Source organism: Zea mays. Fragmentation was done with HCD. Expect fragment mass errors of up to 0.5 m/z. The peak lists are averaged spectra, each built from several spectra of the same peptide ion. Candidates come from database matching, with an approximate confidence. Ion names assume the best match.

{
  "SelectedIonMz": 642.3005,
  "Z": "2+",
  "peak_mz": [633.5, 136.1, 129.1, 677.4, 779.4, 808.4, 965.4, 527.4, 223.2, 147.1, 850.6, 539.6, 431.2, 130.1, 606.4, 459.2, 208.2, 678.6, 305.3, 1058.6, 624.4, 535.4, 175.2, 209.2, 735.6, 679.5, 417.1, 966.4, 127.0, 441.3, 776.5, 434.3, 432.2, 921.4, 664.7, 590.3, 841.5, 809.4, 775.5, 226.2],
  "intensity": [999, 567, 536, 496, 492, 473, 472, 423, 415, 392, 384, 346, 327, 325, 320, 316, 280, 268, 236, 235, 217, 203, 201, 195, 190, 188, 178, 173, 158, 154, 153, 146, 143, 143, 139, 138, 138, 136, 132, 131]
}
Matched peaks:
y1-H2O	129.1
imm. Y	136.1
y1	147.1
b2-H2O	208.2
b2	226.2
y3	305.3
y4	434.3
b4-NH3	459.2
y5	535.4
b5-NH3	590.3
y6	606.4
precursor-H2O 2+	633.5
y7	677.4
y8	808.4
y8 M+1	809.4
b8	850.6
y10	1058.6
First choice: QPSYMAATESAK (firm)
PTMs: none | Formula: C54H86N14O20S | Monoisotopic mass: 1282.5864 Da | Intensity explained: 52% | Bonds covered: 8 of 11